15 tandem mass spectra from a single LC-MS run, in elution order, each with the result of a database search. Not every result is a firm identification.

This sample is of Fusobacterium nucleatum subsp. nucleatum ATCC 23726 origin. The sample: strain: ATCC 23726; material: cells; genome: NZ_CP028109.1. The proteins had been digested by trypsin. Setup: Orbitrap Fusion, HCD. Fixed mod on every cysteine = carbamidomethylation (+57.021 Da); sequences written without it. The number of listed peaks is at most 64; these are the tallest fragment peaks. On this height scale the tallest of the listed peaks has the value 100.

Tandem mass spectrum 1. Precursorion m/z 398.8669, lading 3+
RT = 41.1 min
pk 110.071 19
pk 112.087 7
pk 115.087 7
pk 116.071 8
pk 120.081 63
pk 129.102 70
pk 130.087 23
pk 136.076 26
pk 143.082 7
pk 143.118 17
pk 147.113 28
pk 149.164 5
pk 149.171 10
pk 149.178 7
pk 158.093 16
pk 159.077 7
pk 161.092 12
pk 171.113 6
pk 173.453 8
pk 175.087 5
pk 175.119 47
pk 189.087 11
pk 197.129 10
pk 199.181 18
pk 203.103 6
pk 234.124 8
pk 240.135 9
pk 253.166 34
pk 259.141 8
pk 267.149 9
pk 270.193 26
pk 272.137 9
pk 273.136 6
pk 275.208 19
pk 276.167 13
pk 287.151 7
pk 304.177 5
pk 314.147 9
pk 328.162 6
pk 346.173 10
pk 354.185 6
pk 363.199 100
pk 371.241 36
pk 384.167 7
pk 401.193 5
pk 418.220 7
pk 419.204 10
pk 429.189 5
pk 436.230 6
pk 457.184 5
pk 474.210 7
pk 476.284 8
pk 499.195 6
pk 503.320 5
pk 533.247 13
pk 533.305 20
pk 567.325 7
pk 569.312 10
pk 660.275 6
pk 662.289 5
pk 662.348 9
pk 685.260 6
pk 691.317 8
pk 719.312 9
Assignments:
y1	175.119
y2	276.167
y3	363.199
y4	476.284
y5	533.305
y6	662.348
b3	418.220
b4	533.247
b5	662.289
b6	719.312
y1-NH3	158.093
y2-NH3	259.141
y3-NH3	346.173
b3-NH3	401.193
a2	234.124
a6	691.317
int FRN(+0.98)	419.204
R-NH3 immonium	112.087
F immonium	120.081
Assignment: NFRN(+0.98)EGISTR - moderate, 75% or N(+0.98)FRNEGISTR - very weak, 20%
The doubt is over which residue is modified.
From protein: Lysine--tRNA ligase (lysS, Q8RG52) | Location: 249-258 | Taxon: Fusobacterium nucleatum | Observed mass: 1193.579 Da

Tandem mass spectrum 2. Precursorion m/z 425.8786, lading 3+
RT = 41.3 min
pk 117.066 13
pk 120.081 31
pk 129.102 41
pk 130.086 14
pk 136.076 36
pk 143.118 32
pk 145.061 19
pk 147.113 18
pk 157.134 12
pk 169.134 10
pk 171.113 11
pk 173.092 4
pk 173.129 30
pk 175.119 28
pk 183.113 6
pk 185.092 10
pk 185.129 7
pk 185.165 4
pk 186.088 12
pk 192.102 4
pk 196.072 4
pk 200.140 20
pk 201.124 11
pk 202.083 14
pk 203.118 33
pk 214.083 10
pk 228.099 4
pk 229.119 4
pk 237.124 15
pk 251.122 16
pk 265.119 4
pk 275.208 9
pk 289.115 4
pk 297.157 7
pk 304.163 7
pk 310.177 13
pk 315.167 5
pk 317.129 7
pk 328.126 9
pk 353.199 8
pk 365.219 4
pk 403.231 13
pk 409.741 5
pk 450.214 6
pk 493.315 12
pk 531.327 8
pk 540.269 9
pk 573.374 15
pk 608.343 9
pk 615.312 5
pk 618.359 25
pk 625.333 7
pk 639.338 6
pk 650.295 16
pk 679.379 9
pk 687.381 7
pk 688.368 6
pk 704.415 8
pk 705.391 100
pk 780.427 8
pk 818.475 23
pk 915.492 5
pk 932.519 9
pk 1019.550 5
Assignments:
y1	147.113
y4	493.315
y5	608.343
y6	679.379
y7	780.427
b2	145.061
y1-H2O	129.102
y1-NH3	130.086
b3-H2O	214.083
a2	117.066
int DGK(+14.02)	315.167
F immonium	120.081
Y immonium	136.076
Assignment: SGSTYTADGK(+14.02)FK - moderate, 70% or something unlisted - very weak, 30%
Observed mass: 1274.614 Da

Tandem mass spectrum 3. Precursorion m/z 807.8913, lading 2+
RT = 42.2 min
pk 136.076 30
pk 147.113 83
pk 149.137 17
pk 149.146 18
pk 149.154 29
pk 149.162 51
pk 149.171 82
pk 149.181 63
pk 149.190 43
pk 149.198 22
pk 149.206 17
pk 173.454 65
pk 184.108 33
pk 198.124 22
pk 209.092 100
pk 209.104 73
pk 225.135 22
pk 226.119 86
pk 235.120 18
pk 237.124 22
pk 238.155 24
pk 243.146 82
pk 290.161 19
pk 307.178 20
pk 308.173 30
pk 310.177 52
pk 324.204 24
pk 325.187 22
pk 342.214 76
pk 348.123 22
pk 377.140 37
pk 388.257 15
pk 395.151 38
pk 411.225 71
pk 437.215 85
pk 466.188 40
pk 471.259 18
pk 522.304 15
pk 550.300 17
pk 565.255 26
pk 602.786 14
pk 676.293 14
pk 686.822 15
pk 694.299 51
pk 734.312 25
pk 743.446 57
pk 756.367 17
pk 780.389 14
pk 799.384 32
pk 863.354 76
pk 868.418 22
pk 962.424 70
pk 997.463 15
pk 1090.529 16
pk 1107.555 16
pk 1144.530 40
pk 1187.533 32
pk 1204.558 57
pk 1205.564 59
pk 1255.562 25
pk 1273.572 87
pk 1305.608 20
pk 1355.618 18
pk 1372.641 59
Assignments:
y1	147.113
y2	310.177
y3	411.225
y7	868.418
y8	997.463
y9	1144.530
y10	1273.572
y11	1372.641
y11^2+	686.822
b2	243.146
b3	342.214
b4	471.259
b10	1204.558
b10^2+	602.786
b11	1305.608
y6-H2O	694.299
y10-H2O	1255.562
y11-NH3	1355.618
b2-H2O	225.135
b2-NH3	226.119
b3-H2O	324.204
b3-NH3	325.187
b10-NH3	1187.533
precursor-NH3^2+	799.384
Y immonium	136.076
b10 isotope	1205.564
Assignment: NKVEFEREGN(+0.98)TYK - strong, 90%
Formula: C70H107N19O25 | Precursor error: -0.3 ppm | From protein: Putative dipeptidase (pepD2, D5RFX7) | Location: 232-244 | Taxon: Fusobacterium nucleatum | Observed mass: 1613.768 Da

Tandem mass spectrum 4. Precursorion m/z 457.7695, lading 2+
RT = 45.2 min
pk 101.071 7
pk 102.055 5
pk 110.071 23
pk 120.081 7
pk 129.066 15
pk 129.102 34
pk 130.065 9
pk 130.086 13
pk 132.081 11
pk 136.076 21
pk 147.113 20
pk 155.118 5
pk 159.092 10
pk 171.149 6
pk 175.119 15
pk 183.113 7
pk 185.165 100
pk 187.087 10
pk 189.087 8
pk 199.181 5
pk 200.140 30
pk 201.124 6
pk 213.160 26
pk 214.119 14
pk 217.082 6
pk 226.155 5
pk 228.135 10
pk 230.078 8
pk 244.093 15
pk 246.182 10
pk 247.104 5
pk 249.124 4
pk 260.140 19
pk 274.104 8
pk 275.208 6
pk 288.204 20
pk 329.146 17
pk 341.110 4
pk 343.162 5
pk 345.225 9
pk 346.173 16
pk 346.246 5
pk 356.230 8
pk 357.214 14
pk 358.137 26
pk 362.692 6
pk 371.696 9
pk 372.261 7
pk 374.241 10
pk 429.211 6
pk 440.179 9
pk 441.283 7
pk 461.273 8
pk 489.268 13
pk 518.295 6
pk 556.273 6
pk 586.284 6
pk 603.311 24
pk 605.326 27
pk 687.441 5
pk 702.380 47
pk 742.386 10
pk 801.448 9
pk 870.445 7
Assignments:
y1	147.113
y2	246.182
y3	374.241
y4	489.268
y5	603.311
y6	702.380
y7	801.448
b2	213.160
y1-H2O	129.102
y1-NH3	130.086
y3-H2O	356.230
y3-NH3	357.214
y5-NH3	586.284
a2	185.165
int VNN(+0.98)	329.146
int N(+0.98)QV	343.162
int NN(+0.98)Q	358.137
Q immonium	101.071
Assignment: LVVNN(+0.98)QVK - very strong, 98%
Formula: C40H71N11O13 | Precursor error: +1.3 ppm | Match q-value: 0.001 | From protein: 3-oxoacid CoA-transferase, A subunit (ctfA, D5RCS0) | Location: 64-71 | Taxon: Fusobacterium nucleatum | Observed mass: 913.524 Da

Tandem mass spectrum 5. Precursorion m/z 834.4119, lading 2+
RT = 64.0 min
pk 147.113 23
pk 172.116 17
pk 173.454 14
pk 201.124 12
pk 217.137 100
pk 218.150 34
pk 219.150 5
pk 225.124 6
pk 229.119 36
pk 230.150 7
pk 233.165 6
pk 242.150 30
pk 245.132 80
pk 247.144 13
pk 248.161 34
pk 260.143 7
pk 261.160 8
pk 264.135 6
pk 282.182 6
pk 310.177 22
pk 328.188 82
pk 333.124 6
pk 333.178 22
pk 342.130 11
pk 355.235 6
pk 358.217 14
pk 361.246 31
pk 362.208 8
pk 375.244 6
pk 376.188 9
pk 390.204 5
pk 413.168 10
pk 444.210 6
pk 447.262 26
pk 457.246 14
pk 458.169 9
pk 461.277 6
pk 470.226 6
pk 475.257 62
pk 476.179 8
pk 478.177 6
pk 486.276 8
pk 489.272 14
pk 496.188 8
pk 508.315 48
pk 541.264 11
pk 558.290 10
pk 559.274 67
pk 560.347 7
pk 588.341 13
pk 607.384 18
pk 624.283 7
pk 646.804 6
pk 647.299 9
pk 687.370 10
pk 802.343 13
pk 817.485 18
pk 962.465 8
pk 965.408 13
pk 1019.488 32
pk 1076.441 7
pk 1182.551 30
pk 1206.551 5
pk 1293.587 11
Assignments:
y1	147.113
y2	218.150
y3	333.178
y5	559.274
y6	687.370
y9	962.465
y10	1019.488
y11	1182.551
b2	245.132
b3	358.217
b4	486.276
y2-NH3	201.124
y4-H2O	444.210
y5-H2O	541.264
y12-NH3	1293.587
y12-H2O^2+	646.804
y12-NH3^2+	647.299
a2	217.137
int IQ	242.150
int MK	260.143
int GGSM	333.124
int PEN(+0.98)	342.130
int IIQ	355.235
int PEN(+0.98)A	413.168
int KPEN(+0.98)	470.226
Assignment: MIIQYGGSMKPEN(+0.98)AK - very strong, 98%
Formula: C72H118N18O23S2 | Precursor error: +2.0 ppm | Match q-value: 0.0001 | From protein: Triosephosphate isomerase (tpiA, Q8RDX7) | Location: 206-220 | Taxon: Fusobacterium nucleatum | Observed mass: 1666.809 Da

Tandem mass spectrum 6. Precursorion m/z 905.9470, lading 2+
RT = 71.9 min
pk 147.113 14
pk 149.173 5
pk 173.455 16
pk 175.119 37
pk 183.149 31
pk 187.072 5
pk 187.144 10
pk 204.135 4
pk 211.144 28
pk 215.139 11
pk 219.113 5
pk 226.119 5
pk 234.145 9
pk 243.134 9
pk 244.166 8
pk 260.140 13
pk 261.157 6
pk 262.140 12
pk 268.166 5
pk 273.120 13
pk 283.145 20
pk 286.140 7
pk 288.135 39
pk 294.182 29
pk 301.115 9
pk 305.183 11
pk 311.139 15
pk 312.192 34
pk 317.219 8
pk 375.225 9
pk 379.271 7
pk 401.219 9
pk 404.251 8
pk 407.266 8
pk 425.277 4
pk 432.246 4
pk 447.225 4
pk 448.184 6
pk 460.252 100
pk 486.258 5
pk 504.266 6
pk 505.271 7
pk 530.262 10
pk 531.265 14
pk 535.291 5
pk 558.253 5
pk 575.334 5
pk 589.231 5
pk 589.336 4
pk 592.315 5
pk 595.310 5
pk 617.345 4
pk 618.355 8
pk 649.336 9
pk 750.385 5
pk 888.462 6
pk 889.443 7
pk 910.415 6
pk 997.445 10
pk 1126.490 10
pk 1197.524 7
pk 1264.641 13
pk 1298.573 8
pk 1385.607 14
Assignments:
y1	147.113
y2	234.145
y3	305.183
y4	404.251
y5	535.291
y6	592.315
y7	649.336
y8	750.385
y9	910.415
y10	997.445
y11	1126.490
y12	1197.524
y13	1298.573
y14	1385.607
b2	211.144
b3	312.192
b4	425.277
b3-H2O	294.182
b4-H2O	407.266
a2	183.149
Assignment: PLTISTAESCTGGMVASK picked at isotope +1 - strong, 90%
Formula: C74H128N20O28S2 | Observed mass: 1809.879 Da (M+1 peak)

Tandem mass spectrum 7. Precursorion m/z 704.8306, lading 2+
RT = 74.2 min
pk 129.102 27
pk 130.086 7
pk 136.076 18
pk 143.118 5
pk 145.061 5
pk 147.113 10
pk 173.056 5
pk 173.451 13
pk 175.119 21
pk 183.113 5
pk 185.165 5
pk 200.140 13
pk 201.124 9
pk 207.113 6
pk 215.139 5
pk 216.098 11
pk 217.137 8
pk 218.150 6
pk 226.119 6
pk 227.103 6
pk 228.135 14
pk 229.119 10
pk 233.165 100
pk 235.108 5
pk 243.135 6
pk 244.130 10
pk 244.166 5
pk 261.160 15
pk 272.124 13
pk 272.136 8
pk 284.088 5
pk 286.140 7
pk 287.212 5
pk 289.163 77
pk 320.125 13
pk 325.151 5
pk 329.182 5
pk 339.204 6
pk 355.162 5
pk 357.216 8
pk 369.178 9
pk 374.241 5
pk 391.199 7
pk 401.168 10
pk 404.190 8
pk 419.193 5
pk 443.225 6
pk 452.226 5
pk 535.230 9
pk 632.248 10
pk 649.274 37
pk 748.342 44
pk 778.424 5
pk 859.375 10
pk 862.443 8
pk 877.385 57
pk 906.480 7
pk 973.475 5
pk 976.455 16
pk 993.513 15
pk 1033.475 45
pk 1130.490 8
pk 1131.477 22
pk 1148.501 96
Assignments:
y1	175.119
y2	289.163
y3	404.190
y4	535.230
y5	649.274
y6	748.342
y7	877.385
y8	976.455
y9	1033.475
y10	1148.501
b2	261.160
y2-NH3	272.136
y5-NH3	632.248
y7-H2O	859.375
y10-H2O	1130.490
y10-NH3	1131.477
a2	233.165
int N(+0.98)G-CO	145.061
int N(+0.98)G	173.056
int LN(+0.98)-CO	201.124
int LN(+0.98)	229.119
int N(+0.98)GV	272.124
int LN(+0.98)G	286.140
int N(+0.98)GVE	401.168
Assignment: FLN(+0.98)GVEVNMDNR - very strong, 99%
Formula: C59H93N17O21S | Precursor error: +1.0 ppm | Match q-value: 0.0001 | From protein: Outer membrane protein (HMPREF0397_1296, D5RDL1) | Location: 196-207 | Taxon: Fusobacterium nucleatum | Observed mass: 1407.647 Da

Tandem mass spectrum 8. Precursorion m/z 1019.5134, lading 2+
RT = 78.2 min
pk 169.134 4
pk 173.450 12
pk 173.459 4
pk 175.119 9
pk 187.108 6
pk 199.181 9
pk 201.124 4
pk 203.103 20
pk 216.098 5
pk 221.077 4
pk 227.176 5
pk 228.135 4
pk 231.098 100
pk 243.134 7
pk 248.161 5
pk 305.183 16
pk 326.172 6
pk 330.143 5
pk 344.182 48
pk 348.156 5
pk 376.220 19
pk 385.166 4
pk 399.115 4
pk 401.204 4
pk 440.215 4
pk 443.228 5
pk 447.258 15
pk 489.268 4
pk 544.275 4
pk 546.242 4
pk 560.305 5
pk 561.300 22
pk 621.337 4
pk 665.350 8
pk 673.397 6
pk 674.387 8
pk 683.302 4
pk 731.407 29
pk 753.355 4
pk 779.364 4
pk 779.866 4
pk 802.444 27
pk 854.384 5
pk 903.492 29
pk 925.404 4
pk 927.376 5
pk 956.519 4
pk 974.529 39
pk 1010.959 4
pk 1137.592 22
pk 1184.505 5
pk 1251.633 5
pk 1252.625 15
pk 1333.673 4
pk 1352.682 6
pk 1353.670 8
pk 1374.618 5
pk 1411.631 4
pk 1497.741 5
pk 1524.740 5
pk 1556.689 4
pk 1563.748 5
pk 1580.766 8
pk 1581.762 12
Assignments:
y2	248.161
y3	305.183
y4	376.220
y5	447.258
y6	561.300
y7	674.387
y8	731.407
y9	802.444
y10	903.492
y11	974.529
y12	1137.592
y13	1252.625
y14	1353.670
y16	1524.740
y17	1581.762
b2	231.098
b3	344.182
y6-NH3	544.275
y11-H2O	956.519
y17-H2O	1563.748
b3-H2O	326.172
a2	203.103
int LL-CO	199.181
int NT	216.098
int LL	227.176
int LN	228.135
int EL	243.134
int GGNT	330.143
Assignment: TELLGGNTN(+0.98)YATAGLNAAGTK - weak, 45% or TELLGGN(+0.98)TNYATAGLNAAGTK - weak, 45%
The doubt is over which residue is modified.
From protein: Urocanate reductase (HMPREF0397_1462, D5RE27) | Location: 165-185 | Taxon: Fusobacterium nucleatum | Observed mass: 2037.012 Da

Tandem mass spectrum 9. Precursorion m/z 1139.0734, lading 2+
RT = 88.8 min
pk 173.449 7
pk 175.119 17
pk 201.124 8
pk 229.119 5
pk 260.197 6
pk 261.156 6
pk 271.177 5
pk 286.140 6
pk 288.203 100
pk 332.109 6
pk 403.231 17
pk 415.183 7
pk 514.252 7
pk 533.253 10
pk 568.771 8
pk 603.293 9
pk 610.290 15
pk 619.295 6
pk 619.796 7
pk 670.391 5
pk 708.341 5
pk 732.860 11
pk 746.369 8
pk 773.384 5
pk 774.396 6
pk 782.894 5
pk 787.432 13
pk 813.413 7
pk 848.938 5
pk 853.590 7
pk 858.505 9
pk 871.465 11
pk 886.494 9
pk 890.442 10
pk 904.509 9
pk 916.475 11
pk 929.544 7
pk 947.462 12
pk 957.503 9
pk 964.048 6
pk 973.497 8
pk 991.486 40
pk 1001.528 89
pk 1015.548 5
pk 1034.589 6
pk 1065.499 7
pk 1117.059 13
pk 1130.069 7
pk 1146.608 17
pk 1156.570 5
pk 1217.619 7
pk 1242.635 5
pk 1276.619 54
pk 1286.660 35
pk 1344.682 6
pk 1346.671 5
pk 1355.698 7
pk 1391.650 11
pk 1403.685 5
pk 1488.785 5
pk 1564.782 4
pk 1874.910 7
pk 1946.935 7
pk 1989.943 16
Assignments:
y1	175.119
y2	288.203
y3	403.231
y8	890.442
y9	991.486
y12	1276.619
y13	1391.650
y18^2+	973.497
b7	787.432
b8	886.494
b9	1001.528
b12	1286.660
b18	1874.910
b19	1989.943
y2-NH3	271.177
b4-H2O	415.183
b5-H2O	514.252
a8	858.505
precursor-H2O^2+	1130.069
int TV	201.124
int LD	229.119
int N(+0.98)GL	286.140
Assignment: TTETVVRVN(+0.98)GLDTPFGADDIR - very strong, 99%
Formula: C97H157N27O36 | Precursor error: +1.7 ppm | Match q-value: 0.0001 | From protein: Citrate lyase subunit beta (citE, D5RB16) | Location: 64-84 | Taxon: Fusobacterium nucleatum | Observed mass: 2276.132 Da

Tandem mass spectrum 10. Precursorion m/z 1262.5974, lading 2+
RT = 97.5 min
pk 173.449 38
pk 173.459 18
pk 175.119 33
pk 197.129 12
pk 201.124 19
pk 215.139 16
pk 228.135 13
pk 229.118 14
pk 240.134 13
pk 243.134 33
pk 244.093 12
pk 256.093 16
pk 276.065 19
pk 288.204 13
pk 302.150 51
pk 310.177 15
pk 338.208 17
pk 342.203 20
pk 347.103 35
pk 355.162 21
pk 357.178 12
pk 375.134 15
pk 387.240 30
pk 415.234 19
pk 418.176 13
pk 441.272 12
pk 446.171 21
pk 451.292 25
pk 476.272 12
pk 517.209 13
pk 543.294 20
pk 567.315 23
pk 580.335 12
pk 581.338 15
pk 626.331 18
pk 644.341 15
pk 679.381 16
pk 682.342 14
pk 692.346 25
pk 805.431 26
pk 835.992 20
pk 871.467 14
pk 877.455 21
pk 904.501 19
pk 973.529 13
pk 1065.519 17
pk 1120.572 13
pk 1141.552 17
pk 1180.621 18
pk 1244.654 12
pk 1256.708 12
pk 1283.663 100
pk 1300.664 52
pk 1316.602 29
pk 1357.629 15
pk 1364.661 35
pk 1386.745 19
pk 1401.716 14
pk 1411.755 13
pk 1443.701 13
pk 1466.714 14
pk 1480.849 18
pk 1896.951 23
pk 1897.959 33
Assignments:
y4	476.272
y6	692.346
y7	805.431
y8	904.501
y10	1120.572
y12	1364.661
b3	347.103
b4	446.171
b5	517.209
y12-CH4SO	1300.664
y13-CH4SO	1401.716
a4	418.176
Assignment: AN(+0.98)CVAPGFIQTPM(+15.99)TDVLSEDTIK - strong, 90%
Formula: C108H174N26O39S2 | Precursor error: -2.8 ppm | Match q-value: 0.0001 | From protein: 3-oxoacyl-[acyl-carrier-protein] reductase (fabG, D5RE93) | Location: 176-198 | Taxon: Fusobacterium nucleatum | Observed mass: 2523.180 Da

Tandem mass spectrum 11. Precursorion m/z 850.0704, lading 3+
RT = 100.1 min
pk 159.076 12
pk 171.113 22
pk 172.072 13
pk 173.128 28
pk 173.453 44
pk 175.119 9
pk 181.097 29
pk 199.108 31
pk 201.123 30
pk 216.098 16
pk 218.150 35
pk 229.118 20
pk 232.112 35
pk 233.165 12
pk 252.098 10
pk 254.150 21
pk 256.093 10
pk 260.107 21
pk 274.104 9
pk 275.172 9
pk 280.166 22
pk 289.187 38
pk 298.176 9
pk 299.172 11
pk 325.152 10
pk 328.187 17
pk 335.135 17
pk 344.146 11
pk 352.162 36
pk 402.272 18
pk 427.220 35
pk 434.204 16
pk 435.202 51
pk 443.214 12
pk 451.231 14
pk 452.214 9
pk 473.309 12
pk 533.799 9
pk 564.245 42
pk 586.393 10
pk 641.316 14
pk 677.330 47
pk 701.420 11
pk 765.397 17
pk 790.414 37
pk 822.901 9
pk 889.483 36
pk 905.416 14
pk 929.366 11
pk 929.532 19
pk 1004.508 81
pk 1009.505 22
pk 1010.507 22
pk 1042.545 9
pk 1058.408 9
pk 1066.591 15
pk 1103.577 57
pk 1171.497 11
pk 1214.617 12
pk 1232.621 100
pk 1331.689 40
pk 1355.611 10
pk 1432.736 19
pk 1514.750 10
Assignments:
y2	218.150
y3	289.187
y4	402.272
y5	473.309
y6	586.393
y7	701.420
y9	929.532
y10	1066.591
y10^2+	533.799
y14	1514.750
b2	159.076
y2-NH3	201.123
b3-H2O	254.150
Assignment: ASIN(+0.98)GTCSIEGDEFHDIDIAIAAK - moderate, 70% or ASINGTCSIEGDEFHDIDIAIAAK picked at isotope +1 - very weak, 10% or something unlisted - very weak, 20%
The extra dalton could be deamidation or an isotope peak.
Observed mass: 2547.189 Da

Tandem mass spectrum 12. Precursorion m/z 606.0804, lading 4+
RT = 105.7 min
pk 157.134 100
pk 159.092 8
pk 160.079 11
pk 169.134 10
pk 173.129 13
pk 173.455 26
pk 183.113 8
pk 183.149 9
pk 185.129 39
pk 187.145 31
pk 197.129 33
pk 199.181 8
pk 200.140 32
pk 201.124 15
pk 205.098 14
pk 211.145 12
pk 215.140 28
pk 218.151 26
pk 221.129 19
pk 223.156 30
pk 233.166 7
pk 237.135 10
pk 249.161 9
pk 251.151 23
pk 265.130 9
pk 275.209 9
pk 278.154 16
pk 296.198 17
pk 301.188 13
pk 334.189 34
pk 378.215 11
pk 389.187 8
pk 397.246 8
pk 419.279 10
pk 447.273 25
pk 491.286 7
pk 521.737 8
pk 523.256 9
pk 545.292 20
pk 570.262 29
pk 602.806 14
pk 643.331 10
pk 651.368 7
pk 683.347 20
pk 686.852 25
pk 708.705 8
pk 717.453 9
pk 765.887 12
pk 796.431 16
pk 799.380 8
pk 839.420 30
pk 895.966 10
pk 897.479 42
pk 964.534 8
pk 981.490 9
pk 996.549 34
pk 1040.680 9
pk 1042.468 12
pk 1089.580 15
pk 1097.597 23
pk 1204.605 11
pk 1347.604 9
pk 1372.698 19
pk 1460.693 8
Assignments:
y2	218.151
y9	1089.580
y9^2+	545.292
y10	1204.605
y10^2+	602.806
y12	1372.698
y12^2+	686.852
y14^2+	765.887
y15^2+	839.420
y16^2+	895.966
y17^3+	643.331
y19^3+	708.705
b2	185.129
y2-H2O	200.140
y2-NH3	201.124
a2	157.134
int PVH	334.189
int IPVH	447.273
int PVHIFG	651.368
Assignment: AIIPVHIFGTPAN(+0.98)MDRINEIAK - strong, 90%
Formula: C109H177N29O31S | Precursor error: +1.6 ppm | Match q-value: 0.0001 | From protein: DegT/DnrJ/EryC1/StrS aminotransferase family protein (degT, D5RFH1) | Location: 134-155 | Taxon: Fusobacterium nucleatum | Observed mass: 2420.292 Da

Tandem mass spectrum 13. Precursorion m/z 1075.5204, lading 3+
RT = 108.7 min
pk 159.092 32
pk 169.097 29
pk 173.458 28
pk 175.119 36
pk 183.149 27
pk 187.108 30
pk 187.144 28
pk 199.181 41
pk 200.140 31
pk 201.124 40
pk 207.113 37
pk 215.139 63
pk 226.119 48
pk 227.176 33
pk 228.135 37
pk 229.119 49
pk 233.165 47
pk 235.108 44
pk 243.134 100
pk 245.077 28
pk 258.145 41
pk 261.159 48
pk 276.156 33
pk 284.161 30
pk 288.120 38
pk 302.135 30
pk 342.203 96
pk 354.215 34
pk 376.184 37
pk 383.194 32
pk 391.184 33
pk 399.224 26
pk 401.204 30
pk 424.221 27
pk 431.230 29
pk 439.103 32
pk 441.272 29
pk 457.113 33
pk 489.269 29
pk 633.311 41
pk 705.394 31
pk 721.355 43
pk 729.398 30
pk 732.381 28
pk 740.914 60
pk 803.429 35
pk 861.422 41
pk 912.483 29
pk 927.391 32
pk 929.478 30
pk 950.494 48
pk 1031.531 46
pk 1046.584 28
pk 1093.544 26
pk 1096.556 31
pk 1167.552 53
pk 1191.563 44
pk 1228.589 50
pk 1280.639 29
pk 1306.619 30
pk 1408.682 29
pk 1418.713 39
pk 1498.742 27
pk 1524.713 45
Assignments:
y2	276.156
y3	391.184
y5	633.311
y6	732.381
y7	861.422
y9	1031.531
y10	1191.563
b2	261.159
y2-H2O	258.145
b4-H2O	431.230
b25-H2O^2+	1408.682
a2	233.165
Assignment: FLTSLPQKFEVAEGDEQ(+0.98)LCGIEVEIDEK - very weak, 35% or FLTSLPQ(+0.98)KFEVAEGDEQLCGIEVEIDEK - very weak, 30% or FLTSLPQKFEVAEGDEQLCGIEVEIDEK picked at isotope +1 - very weak, 20%
The extra dalton could be deamidation or an isotope peak.
From protein: Putative metallophosphoesterase (HMPREF0397_1878, D5RF93) | Location: 216-243 | Taxon: Fusobacterium nucleatum | Observed mass: 3223.539 Da

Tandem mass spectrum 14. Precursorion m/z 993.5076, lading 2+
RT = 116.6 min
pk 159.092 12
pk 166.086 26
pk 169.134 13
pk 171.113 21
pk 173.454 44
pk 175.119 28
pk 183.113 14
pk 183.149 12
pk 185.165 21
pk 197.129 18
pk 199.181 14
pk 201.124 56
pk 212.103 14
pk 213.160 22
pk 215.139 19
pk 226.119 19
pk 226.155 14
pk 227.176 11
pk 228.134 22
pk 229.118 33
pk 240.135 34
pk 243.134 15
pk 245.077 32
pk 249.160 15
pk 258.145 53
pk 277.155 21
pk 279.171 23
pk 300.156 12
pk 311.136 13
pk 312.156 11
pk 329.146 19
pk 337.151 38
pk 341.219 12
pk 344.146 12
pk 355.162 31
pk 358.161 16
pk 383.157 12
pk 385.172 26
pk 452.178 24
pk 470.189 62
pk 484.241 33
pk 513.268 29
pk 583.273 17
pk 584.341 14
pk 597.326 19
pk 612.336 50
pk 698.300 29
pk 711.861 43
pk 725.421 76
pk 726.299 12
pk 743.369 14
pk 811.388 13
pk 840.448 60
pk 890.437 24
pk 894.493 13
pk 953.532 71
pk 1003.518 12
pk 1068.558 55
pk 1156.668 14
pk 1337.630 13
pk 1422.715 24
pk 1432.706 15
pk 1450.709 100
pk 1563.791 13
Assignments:
y1	166.086
y2	279.171
b2	226.155
b5	513.268
b6	612.336
b7	725.421
b8	840.448
b9	953.532
b10	1068.558
b14	1450.709
b15	1563.791
b14-H2O	1432.706
a6	584.341
a14	1422.715
int ISG-H2O	240.135
int ISG	258.145
int AEV	300.156
int DID	344.146
int IDE	358.161
int EN(-17.03)GV	383.157
int PSAE	385.172
int PSAEV	484.241
int PSAEVI	597.326
Assignment: KPSAEVIDIDEN(-17.03)GVISGLF - moderate, 70% or something unlisted - very weak, 30%
Observed mass: 1985.001 Da

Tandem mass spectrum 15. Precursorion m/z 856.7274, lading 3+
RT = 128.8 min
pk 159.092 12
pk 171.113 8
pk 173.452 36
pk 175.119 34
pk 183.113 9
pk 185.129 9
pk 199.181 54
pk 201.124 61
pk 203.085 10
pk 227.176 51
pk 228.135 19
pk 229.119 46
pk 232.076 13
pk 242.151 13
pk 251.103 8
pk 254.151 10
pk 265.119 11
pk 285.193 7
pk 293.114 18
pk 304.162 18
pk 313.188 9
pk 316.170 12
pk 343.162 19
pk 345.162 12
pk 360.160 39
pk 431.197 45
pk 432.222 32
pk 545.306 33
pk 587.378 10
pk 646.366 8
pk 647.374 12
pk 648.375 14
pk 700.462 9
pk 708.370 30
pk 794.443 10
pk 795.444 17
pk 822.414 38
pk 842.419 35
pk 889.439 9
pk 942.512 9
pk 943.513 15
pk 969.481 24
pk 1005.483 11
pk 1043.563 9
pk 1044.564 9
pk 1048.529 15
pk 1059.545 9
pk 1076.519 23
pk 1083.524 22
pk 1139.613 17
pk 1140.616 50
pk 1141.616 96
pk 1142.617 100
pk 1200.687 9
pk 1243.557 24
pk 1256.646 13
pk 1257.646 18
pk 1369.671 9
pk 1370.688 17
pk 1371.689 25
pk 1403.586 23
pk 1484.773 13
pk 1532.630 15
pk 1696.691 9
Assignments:
y1	175.119
y2	304.162
y3	432.222
y4	545.306
y5	708.370
y6	822.414
y7	969.481
y8	1083.524
y9	1243.557
y10	1403.586
y11	1532.630
b2	229.119
a2	201.124
int AGL	242.151
int LAAG	313.188
Assignment: DIM(+15.99)ALAAGLYECCNFNYLQER picked at isotope +1 - strong, 90%
Formula: C110H167N29O36S3 | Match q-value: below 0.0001 | From protein: Beta-eliminating lyase (tnaA, D5RF17) | Location: 379-399 | Taxon: Fusobacterium nucleatum | Observed mass: 2567.160 Da (M+1 peak)